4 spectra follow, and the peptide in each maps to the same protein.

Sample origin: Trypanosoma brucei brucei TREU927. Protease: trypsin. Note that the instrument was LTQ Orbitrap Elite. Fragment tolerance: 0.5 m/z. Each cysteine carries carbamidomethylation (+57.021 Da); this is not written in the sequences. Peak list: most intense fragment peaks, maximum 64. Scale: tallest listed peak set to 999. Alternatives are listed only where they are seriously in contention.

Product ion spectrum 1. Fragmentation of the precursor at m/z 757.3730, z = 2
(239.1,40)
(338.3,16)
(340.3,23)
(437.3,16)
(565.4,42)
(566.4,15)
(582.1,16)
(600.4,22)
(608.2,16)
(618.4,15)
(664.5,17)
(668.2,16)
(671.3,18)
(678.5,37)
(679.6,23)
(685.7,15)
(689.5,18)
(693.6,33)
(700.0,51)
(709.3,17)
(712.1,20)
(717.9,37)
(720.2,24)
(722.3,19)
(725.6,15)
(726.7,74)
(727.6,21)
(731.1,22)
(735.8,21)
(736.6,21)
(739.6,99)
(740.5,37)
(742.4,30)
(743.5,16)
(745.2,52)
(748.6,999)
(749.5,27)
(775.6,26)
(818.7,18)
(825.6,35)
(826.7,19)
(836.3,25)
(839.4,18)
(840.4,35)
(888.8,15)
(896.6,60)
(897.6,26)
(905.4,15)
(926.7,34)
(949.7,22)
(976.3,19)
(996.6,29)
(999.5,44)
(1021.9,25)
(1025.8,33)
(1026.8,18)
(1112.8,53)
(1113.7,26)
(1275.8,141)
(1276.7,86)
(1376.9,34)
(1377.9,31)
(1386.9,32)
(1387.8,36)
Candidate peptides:
1. HTYSEAFLQVYR, 0.99
Peak assignments:
(239.1,40) b2
(338.3,16) ?
(340.3,23) ?
(437.3,16) y3
(565.4,42) y4
(566.4,15) y4 M+1
(582.1,16) ?
(600.4,22) b5-H2O
(608.2,16) ?
(618.4,15) b5
(664.5,17) ?
(668.2,16) ?
(671.3,18) ?
(678.5,37) y5
(679.6,23) ?
(685.7,15) ?
(689.5,18) ?
(693.6,33) ?
(700.0,51) ?
(709.3,17) ?
(712.1,20) ?
(717.9,37) ?
(720.2,24) ?
(722.3,19) ?
(725.6,15) ?
(726.7,74) ?
(727.6,21) ?
(731.1,22) ?
(735.8,21) ?
(736.6,21) ?
(739.6,99) ?
(740.5,37) ?
(742.4,30) ?
(743.5,16) ?
(745.2,52) ?
(748.6,999) prec-H2O++
(749.5,27) ?
(775.6,26) ?
(818.7,18) ?
(825.6,35) y6
(826.7,19) y6 M+1
(836.3,25) ?
(839.4,18) ?
(840.4,35) ?
(888.8,15) ?
(896.6,60) y7
(897.6,26) y7 M+1
(905.4,15) ?
(926.7,34) ?
(949.7,22) ?
(976.3,19) ?
(996.6,29) ?
(999.5,44) ?
(1021.9,25) ?
(1025.8,33) ?
(1026.8,18) ?
(1112.8,53) y9
(1113.7,26) y9 M+1
(1275.8,141) y10
(1276.7,86) y10 M+1
(1376.9,34) y11
(1377.9,31) y11 M+1
(1386.9,32) ?
(1387.8,36) ?

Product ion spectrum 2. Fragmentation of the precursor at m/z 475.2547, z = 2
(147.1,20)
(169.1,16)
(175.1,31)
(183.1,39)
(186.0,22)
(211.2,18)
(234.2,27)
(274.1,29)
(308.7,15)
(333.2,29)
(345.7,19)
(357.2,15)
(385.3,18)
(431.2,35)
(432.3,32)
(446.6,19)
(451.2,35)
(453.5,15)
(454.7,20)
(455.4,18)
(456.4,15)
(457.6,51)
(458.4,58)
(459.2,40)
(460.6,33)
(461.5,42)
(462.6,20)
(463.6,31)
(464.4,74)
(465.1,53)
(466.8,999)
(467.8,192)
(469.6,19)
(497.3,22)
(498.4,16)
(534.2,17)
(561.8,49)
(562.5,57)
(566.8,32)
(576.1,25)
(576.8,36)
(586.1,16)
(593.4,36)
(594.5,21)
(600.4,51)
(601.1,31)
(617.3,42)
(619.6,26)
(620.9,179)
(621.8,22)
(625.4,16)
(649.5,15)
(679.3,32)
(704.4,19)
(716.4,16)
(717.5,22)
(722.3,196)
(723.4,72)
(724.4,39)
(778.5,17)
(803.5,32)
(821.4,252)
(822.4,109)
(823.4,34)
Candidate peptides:
1. KVEMEVSK, 0.99
Peak assignments:
(147.1,20) y1
(169.1,16) ?
(175.1,31) ?
(183.1,39) ?
(186.0,22) ?
(211.2,18) ?
(234.2,27) y2
(274.1,29) ?
(308.7,15) ?
(333.2,29) y3
(345.7,19) ?
(357.2,15) ?
(385.3,18) ?
(431.2,35) ?
(432.3,32) ?
(446.6,19) ?
(451.2,35) ?
(453.5,15) ?
(454.7,20) ?
(455.4,18) ?
(456.4,15) ?
(457.6,51) ?
(458.4,58) ?
(459.2,40) ?
(460.6,33) ?
(461.5,42) ?
(462.6,20) ?
(463.6,31) ?
(464.4,74) ?
(465.1,53) ?
(466.8,999) ?
(467.8,192) ?
(469.6,19) ?
(497.3,22) ?
(498.4,16) ?
(534.2,17) ?
(561.8,49) ?
(562.5,57) ?
(566.8,32) ?
(576.1,25) ?
(576.8,36) ?
(586.1,16) ?
(593.4,36) y5
(594.5,21) ?
(600.4,51) b5-NH3
(601.1,31) ?
(617.3,42) b5
(619.6,26) ?
(620.9,179) ?
(621.8,22) ?
(625.4,16) ?
(649.5,15) ?
(679.3,32) ?
(704.4,19) ?
(716.4,16) ?
(717.5,22) ?
(722.3,196) y6
(723.4,72) y6 M+1
(724.4,39) ?
(778.5,17) ?
(803.5,32) ?
(821.4,252) y7
(822.4,109) y7 M+1
(823.4,34) ?

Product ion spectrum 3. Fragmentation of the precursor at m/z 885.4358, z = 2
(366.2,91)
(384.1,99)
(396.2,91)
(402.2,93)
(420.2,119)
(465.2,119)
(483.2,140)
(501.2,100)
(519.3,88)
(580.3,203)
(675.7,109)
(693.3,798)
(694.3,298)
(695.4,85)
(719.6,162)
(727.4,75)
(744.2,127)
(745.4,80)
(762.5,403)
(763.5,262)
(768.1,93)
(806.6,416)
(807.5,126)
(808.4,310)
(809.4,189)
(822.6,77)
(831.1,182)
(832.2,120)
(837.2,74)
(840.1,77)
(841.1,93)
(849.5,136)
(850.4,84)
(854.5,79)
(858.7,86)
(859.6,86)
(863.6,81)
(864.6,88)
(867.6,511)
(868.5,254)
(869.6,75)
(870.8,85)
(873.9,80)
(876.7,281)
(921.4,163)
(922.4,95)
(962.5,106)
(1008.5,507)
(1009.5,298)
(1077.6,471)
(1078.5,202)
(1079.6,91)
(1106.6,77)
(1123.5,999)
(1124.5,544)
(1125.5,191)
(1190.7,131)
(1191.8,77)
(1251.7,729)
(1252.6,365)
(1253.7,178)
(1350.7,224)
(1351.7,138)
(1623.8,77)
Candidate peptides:
1. SASSSVKDSLDLCTTAK, 0.99
Peak assignments:
(366.2,91) ?
(384.1,99) ?
(396.2,91) ?
(402.2,93) b5-H2O
(420.2,119) b5 or y4
(465.2,119) ?
(483.2,140) ?
(501.2,100) b6-H2O
(519.3,88) b6
(580.3,203) y5
(675.7,109) ?
(693.3,798) y6
(694.3,298) y6 M+1
(695.4,85) ?
(719.6,162) y13++
(727.4,75) ?
(744.2,127) ?
(745.4,80) ?
(762.5,403) b8
(763.5,262) ?
(768.1,93) ?
(806.6,416) y15++
(807.5,126) ?
(808.4,310) y7
(809.4,189) y7 M+1
(822.6,77) ?
(831.1,182) ?
(832.2,120) ?
(837.2,74) ?
(840.1,77) ?
(841.1,93) ?
(849.5,136) b9
(850.4,84) b9 M+1
(854.5,79) ?
(858.7,86) ?
(859.6,86) ?
(863.6,81) ?
(864.6,88) ?
(867.6,511) ?
(868.5,254) ?
(869.6,75) ?
(870.8,85) ?
(873.9,80) ?
(876.7,281) prec-H2O++
(921.4,163) y8
(922.4,95) y8 M+1
(962.5,106) b10
(1008.5,507) y9
(1009.5,298) y9 M+1
(1077.6,471) b11
(1078.5,202) b11 M+1
(1079.6,91) ?
(1106.6,77) y10-NH3
(1123.5,999) y10
(1124.5,544) y10 M+1
(1125.5,191) ?
(1190.7,131) b12
(1191.8,77) b12 M+1
(1251.7,729) y11
(1252.6,365) y11 M+1
(1253.7,178) ?
(1350.7,224) y12 or b13
(1351.7,138) ?
(1623.8,77) b16

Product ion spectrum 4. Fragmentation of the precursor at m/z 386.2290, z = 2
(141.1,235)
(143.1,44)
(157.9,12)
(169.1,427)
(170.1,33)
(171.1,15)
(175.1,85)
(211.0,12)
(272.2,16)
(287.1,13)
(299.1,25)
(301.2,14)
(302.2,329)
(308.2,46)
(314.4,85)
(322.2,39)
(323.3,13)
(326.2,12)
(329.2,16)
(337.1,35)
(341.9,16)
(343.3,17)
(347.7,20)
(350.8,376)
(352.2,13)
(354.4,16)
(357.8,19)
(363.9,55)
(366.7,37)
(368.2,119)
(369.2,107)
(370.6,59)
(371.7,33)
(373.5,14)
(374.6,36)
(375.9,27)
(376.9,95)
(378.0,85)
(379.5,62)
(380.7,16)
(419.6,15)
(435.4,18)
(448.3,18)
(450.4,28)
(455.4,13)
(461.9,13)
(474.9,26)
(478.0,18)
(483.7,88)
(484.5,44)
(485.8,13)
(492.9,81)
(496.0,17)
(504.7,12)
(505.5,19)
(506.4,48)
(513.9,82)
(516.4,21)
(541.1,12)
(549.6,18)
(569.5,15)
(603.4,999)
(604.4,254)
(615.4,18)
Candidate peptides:
1. APPAIFR, 0.99
Peak assignments:
(141.1,235) a2
(143.1,44) ?
(157.9,12) ?
(169.1,427) b2
(170.1,33) ?
(171.1,15) ?
(175.1,85) y1
(211.0,12) ?
(272.2,16) ?
(287.1,13) ?
(299.1,25) ?
(301.2,14) ?
(302.2,329) y5++
(308.2,46) ?
(314.4,85) ?
(322.2,39) y2
(323.3,13) ?
(326.2,12) ?
(329.2,16) ?
(337.1,35) b4
(341.9,16) ?
(343.3,17) ?
(347.7,20) ?
(350.8,376) y6++
(352.2,13) ?
(354.4,16) ?
(357.8,19) ?
(363.9,55) ?
(366.7,37) ?
(368.2,119) ?
(369.2,107) ?
(370.6,59) ?
(371.7,33) ?
(373.5,14) ?
(374.6,36) ?
(375.9,27) ?
(376.9,95) ?
(378.0,85) ?
(379.5,62) ?
(380.7,16) ?
(419.6,15) ?
(435.4,18) ?
(448.3,18) ?
(450.4,28) b5
(455.4,13) ?
(461.9,13) ?
(474.9,26) ?
(478.0,18) ?
(483.7,88) ?
(484.5,44) ?
(485.8,13) ?
(492.9,81) ?
(496.0,17) ?
(504.7,12) ?
(505.5,19) ?
(506.4,48) y4
(513.9,82) ?
(516.4,21) ?
(541.1,12) ?
(549.6,18) ?
(569.5,15) ?
(603.4,999) y5
(604.4,254) y5 M+1
(615.4,18) ?

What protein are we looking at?
Pentacotripeptide-repeat region of PRORP domain-containing protein (Tb11.02.5120, Q384U4).

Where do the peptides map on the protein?
HTYSEAFLQVYR (418-429), SASSSVKDSLDLCTTAK (430-446), APPAIFR (870-876), KVEMEVSK (929-936).

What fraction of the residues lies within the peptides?
They account for 44 of the protein's 946 residues (5%).